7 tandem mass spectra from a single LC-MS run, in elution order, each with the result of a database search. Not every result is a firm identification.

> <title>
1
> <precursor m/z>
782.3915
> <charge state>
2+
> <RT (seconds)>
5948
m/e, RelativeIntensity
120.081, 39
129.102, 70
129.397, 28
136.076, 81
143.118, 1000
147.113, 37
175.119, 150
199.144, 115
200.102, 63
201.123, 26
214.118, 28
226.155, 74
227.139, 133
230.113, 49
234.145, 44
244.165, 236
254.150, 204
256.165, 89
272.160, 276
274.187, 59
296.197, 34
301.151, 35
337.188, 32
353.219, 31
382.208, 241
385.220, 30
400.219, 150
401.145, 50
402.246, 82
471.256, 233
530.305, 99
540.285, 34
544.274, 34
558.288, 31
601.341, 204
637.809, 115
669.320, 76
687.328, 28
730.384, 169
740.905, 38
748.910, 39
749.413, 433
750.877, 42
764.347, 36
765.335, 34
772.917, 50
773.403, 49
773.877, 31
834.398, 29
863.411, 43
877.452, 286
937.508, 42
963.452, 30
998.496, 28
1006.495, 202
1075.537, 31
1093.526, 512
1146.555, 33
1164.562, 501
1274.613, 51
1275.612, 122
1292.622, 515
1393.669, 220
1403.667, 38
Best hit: [Carbamidomethyl]-ITQASEFEAQQVR (very likely)
Formula: C66H106N20O24
Precursor mass error: -0.3 ppm
Bonds covered: 12 of 12
Fragment matches: a1 at 143.118; y11 at 1292.622; y9 at 1093.526; y10 at 1164.562; y7 at 877.452; b2 at 272.160; b3-H2O at 382.208; a2 at 244.165; b4 at 471.256; y12 at 1393.669; b2-H2O at 254.150; y5 at 601.341; y8 at 1006.495; y6 at 730.384; y1 at 175.119; b3 at 400.219; y11-H2O 2+ at 637.809; y4 at 530.305; y3 at 402.246; b6-H2O at 669.320; int. QA at 200.102; y2 at 274.187; y11-H2O at 1274.613; int. TQ at 230.113; immonium F at 120.081; int. TQA at 301.151; y10-H2O at 1146.555; precursor-NH3 2+ at 773.877; b5 at 558.288; y3-NH3 at 385.220; b7 at 834.398; b6 at 687.328

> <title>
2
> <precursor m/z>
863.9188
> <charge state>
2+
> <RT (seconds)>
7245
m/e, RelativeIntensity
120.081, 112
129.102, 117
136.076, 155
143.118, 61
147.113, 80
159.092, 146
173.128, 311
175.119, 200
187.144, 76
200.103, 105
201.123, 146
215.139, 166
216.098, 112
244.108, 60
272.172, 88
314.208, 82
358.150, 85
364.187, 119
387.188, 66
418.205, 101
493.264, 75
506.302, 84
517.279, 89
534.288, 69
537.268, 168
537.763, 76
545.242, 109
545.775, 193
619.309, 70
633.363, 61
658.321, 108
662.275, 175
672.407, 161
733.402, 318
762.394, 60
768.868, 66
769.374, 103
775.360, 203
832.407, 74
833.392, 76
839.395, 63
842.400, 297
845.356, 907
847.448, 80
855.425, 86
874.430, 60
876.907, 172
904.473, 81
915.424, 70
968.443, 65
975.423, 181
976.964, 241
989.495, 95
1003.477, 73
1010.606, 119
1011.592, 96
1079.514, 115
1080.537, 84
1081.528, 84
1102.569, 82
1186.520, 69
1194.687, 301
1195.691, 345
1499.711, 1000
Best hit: TLVANM[Oxidation]IEGVNN[Deamidated]GYSK (likely); TLVANM[Oxidation]IEGVN[Deamidated]NGYSK (long shot)
Fragment matches for the first candidate: b2 at 215.139; immonium Y at 136.076; y1-H2O at 129.102; y10 at 1081.528; b3 at 314.208; y1 at 147.113; a2 at 187.144; y9 at 968.443; y8 at 839.395

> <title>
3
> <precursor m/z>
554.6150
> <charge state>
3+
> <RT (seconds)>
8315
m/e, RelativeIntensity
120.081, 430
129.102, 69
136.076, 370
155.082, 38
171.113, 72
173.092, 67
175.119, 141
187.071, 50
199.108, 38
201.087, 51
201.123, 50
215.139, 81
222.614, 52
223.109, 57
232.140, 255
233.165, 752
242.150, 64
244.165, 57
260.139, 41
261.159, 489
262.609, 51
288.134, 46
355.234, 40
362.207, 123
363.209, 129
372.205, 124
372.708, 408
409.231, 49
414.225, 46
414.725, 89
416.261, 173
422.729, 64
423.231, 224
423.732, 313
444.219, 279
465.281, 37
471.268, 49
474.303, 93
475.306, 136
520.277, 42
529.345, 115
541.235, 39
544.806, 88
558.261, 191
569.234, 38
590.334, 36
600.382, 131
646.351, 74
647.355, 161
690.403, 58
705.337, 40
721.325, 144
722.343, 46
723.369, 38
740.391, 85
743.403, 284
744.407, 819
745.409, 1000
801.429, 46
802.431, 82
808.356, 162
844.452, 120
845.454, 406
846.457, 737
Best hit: QLLQAGELSYNPDGR picked at isotope +1 (near certain)
Formula: C71H113N21O25
Bonds covered: 9 of 14
Fragment matches: immonium Y at 136.076; y4 at 444.219; y2 at 232.140; y5 at 558.261; y7 at 808.356; y6 at 721.325; y1 at 175.119; b7 at 740.391; b2 at 242.150; y4 2+ at 222.614; b3 at 355.234; y5-NH3 at 541.235; b7-NH3 at 723.369; b4-H2O at 465.281

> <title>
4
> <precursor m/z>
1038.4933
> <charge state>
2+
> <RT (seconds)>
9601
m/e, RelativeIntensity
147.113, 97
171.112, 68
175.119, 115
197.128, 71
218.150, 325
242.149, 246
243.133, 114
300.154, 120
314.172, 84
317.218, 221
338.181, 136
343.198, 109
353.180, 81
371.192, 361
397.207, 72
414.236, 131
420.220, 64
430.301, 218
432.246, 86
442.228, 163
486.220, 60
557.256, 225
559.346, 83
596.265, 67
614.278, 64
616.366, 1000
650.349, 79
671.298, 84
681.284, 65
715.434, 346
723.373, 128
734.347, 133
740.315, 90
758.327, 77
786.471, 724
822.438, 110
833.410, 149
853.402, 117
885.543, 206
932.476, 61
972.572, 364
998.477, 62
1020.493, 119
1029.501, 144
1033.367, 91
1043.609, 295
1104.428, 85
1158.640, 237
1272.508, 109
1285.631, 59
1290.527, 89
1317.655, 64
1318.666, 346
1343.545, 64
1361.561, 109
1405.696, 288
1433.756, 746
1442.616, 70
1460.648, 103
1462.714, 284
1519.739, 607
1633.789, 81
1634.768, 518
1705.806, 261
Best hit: AGLEAN[Deamidated]GGSC[Carbamidomethyl]DASVAVGELVAK (very likely)
Formula: C85H142N24O34S
Precursor mass error: -5.8 ppm
Bonds covered: 19 of 21
Fragment matches: y6 at 616.366; y8 at 786.471; y16 at 1519.739; y17 at 1634.768; y10 at 972.572; b4 at 371.192; y13 at 1318.666; y7 at 715.434; y2 at 218.150; y11 at 1043.609; y14 at 1405.696; y15 at 1462.714; y18 at 1705.806; b3 at 242.149; y12 at 1158.640; b6 at 557.256; y3 at 317.218; y4 at 430.301; y9 at 885.543; b5 at 442.228; precursor-H2O 2+ at 1029.501; a5 at 414.236; int. GLE at 300.154; y18 2+ at 853.402; int. LE at 243.133; b15 at 1361.561; a4 at 343.198; b14-H2O at 1272.508; y1 at 147.113; b9-H2O at 740.315; b14 at 1290.527; b12 at 1104.428; int. LEA at 314.172; b8 at 671.298; y5 at 559.346; b4-H2O at 353.180; b9 at 758.327; b16-H2O at 1442.616; int. GL at 171.112; b7-H2O at 596.265; b15-H2O at 1343.545; b7 at 614.278

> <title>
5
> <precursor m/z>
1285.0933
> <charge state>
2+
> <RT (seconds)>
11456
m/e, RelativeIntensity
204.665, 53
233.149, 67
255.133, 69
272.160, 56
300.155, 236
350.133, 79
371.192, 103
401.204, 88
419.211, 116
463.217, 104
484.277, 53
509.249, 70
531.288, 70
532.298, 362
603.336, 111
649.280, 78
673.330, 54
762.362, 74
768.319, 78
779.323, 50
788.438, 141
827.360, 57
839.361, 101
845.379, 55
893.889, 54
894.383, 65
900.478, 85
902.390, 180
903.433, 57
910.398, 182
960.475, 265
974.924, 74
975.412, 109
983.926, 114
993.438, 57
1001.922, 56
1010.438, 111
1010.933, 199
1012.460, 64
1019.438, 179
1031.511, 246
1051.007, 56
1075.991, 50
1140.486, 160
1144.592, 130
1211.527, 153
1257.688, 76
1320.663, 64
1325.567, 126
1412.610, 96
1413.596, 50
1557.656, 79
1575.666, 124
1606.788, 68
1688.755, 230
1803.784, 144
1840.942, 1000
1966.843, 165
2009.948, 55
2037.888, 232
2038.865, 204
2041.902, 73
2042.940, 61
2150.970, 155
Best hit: SNHGLSGDAATEANSYIDYAIN[Deamidated]ALT (very likely)
Formula: C109H165N29O43
Precursor mass error: +4.1 ppm
Bonds covered: 15 of 24
Fragment matches: y5 at 532.298; int. AIN[Deamidated] at 300.155; b20 at 2037.888; b17 at 1688.755; b20-NH3 2+ at 1010.933; b10 at 910.398; b18 2+ at 902.390; b20 2+ at 1019.438; b19 at 1966.843; b12 at 1140.486; b21 at 2150.970; b13 at 1211.527; b18 at 1803.784; b14 at 1325.567; b16 at 1575.666; y4 at 419.211; b19 2+ at 983.926; b20-H2O 2+ at 1010.438; y6 at 603.336; b19-NH3 2+ at 975.412; int. IDYA at 463.217; int. AIN[Deamidated]A at 371.192; b9 at 839.361; b15 at 1412.610; y4-H2O at 401.204; int. DYA at 350.133; b16-H2O at 1557.656; b8 at 768.319; b19-H2O 2+ at 974.924; b5 at 509.249; y2 at 233.149; b18-NH3 2+ isotope at 894.383; y20-H2O at 2042.940; b11-H2O at 993.438; b18-NH3 2+ at 893.889; b16-H2O 2+ at 779.323; b21 2+ at 1075.991

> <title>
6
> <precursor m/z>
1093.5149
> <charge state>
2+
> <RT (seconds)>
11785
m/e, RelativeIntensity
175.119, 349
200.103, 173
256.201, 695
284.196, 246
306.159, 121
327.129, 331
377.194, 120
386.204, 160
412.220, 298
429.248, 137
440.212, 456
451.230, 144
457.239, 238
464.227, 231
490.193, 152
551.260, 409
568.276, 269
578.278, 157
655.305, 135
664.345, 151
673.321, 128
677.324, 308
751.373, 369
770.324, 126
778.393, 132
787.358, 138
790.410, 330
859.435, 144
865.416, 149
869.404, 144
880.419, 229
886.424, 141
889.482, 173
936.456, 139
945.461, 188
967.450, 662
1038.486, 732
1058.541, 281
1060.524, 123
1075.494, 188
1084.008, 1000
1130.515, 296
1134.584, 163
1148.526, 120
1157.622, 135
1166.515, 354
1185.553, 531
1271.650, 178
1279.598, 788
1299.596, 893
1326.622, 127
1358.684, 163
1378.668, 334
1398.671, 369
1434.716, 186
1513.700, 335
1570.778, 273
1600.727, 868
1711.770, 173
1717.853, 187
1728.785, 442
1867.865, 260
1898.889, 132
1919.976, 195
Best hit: QASGLQSDVNFASESLSSAMR picked at isotope +1 (near certain)
Formula: C89H145N27O35S
Bonds covered: 18 of 20
Fragment matches: precursor-H2O 2+ at 1084.008; y12 at 1299.596; y15 at 1600.727; y10 at 1038.486; y9 at 967.450; y11 at 1185.553; b5-NH3 at 440.212; y16 at 1728.785; y5 at 551.260; y7 at 751.373; y13 at 1398.671; y1 at 175.119; y14 at 1513.700; b4-NH3 at 327.129; b11-NH3 at 1130.515; b6-NH3 at 568.276; b5 at 457.239; y4 at 464.227; y8 at 880.419; b2 at 200.103; y16-NH3 at 1711.770; int. SGLQ at 386.204; y6 at 664.345; b9-NH3 at 869.404; b9 at 886.424; b8 at 787.358; a5 at 429.248; b7-NH3 at 655.305; y18 at 1898.889; b8-NH3 at 770.324; y2 at 306.159; y3 at 377.194

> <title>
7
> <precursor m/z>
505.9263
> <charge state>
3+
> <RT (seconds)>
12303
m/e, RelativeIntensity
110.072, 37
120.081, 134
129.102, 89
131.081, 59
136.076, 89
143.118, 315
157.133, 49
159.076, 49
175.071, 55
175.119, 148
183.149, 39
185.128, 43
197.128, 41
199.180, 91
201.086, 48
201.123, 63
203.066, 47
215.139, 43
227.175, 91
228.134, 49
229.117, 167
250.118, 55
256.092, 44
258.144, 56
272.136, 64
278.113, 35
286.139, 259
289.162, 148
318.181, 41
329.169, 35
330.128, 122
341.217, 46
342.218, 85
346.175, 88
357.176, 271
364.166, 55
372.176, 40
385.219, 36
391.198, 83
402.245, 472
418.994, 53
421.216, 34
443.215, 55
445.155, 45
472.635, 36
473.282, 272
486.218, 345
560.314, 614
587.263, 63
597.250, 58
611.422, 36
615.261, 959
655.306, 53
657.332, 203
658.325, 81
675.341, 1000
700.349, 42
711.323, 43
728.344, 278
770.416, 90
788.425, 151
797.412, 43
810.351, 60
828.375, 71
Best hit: [Carbamidomethyl]-IDAEELLDSAINR (likely)
Fragment matches: y6 at 675.341; b5 at 615.261; y5 at 560.314; y3 at 402.245; b4 at 486.218; a1 at 143.118; b6 at 728.344; y4 at 473.282; b3 at 357.176; b2 at 286.139; y6-H2O at 657.332; int. LD at 229.117; y7 at 788.425; y1 at 175.119; y2 at 289.162; int. AEE at 330.128; int. LL at 227.175; int. LL-CO at 199.180; y7-H2O at 770.416; y2-NH3 at 272.136; a5 at 587.263; int. LD-CO at 201.123; int. SA-CO at 131.081; b5-H2O at 597.250; a2 at 258.144; int. DS-CO at 175.071; int. AEEL at 443.215; int. AI-CO at 157.133; int. SA at 159.076; int. IN at 228.134; int. AE at 201.086; int. DS at 203.066; int. DAEE at 445.155; int. AI at 185.128; a6 at 700.349; int. EEL at 372.176; y3-NH3 at 385.219; y6-H2O 2+ at 329.169

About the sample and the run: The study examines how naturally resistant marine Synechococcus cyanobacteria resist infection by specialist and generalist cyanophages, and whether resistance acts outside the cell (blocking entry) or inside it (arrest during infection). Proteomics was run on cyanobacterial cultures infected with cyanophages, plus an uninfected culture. Sample details: organism: Synechococcus; treatment: uninfected. Digestion enzyme: trypsin. Instrument: Q Exactive (fragmentation by HCD).